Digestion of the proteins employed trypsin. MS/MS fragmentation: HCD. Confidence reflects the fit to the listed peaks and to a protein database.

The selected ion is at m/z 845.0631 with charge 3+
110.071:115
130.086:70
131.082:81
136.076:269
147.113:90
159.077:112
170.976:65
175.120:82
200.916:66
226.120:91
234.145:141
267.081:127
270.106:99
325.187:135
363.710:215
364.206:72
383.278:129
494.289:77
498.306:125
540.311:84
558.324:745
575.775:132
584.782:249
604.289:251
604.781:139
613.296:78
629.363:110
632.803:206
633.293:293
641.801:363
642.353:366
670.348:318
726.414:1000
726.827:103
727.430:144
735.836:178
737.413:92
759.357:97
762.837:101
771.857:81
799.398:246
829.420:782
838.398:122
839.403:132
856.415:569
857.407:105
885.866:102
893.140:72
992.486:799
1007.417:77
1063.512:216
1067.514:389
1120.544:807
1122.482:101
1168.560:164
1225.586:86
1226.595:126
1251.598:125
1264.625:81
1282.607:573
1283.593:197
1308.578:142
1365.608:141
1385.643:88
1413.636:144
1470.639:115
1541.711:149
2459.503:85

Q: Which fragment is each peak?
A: y7 at 726.414; y11 at 1120.544; y9 at 992.486; y8 at 829.420; y5 at 558.324; b13 at 1282.607; b8 at 856.415; b10 at 1067.514; a6 at 642.353; b13²⁺ at 641.801; b6 at 670.348; b13-NH3²⁺ at 633.293; immonium Y at 136.076; b12-H2O²⁺ at 604.289; b11²⁺ at 584.782; b7 at 799.398; y10 at 1063.512; y7²⁺ at 363.710; b13-H2O²⁺ at 632.803; b15²⁺ at 735.836; b11 at 1168.560; b16 at 1541.711; b14 at 1413.636; y14 at 1365.608; y2 at 234.145; b12-NH3²⁺ at 604.781; internal PQV at 325.187; y17²⁺ at 839.403; b11-H2O²⁺ at 575.775; b3 at 383.278; internal YC at 267.081; b12 13C at 1226.595; y12 at 1251.598; b4 at 498.306; b8-H2O at 838.398; b15 at 1470.639; internal TG at 159.077; y6 at 629.363; b15-H2O²⁺ at 726.827; b16-NH3²⁺ at 762.837; internal PQ at 226.120; y1 at 147.113; a14 at 1385.643; b12 at 1225.586; y5-H2O at 540.311; internal TG-CO at 131.082; b12²⁺ at 613.296; y1-NH3 at 130.086

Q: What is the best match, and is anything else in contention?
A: RLLDGDEGPNTGGMGAYCPAPQVSK, 0.99

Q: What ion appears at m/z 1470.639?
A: m/z 1470.639: b15, the first 15 residues (RLLDGDEGPNTGGMG), charge 1+.

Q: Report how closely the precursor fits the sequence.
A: The error is -2.5 ppm, given a calculated m/z of 845.0652.

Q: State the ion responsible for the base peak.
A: You are looking at y7 at m/z 726.414, which corresponds to the last 7 residues (PAPQVSK), charge 1+.